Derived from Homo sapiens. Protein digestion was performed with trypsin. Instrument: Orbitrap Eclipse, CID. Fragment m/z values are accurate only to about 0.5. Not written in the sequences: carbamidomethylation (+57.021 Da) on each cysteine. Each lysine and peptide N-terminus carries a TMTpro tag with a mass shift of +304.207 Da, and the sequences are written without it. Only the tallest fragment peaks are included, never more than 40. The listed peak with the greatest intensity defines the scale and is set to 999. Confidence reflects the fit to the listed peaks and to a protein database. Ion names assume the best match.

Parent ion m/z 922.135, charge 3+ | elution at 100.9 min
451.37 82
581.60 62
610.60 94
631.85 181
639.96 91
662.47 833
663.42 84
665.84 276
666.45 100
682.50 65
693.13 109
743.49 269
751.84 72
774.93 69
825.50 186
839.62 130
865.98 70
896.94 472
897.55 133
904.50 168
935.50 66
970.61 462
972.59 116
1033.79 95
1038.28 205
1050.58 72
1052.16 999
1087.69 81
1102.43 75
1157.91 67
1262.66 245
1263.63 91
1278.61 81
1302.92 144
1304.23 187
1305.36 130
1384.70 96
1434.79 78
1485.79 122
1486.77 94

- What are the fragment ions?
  {"y1+": 451.37, "y3+": 662.47, "y4+": 825.50, "y5+": 972.59, "y6+": 1087.69, "y9+": 1434.79, "y15++": 1038.28, "b5+": 904.50, "b9++": 665.84, "b11++": 774.93, "b12++": 839.62, "b13++": 896.94, "b14++": 970.61, "b15++": 1052.16, "b17++": 1157.91, "y3+ isotope": 663.42}

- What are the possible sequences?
  RMPSQPLTDSMEDFYPNK
Probability: 0.99

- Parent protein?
  Leucine-rich repeat and calponin homology domain-containing protein 2 (LRCH2, Q5VUJ6), residues 324 to 341.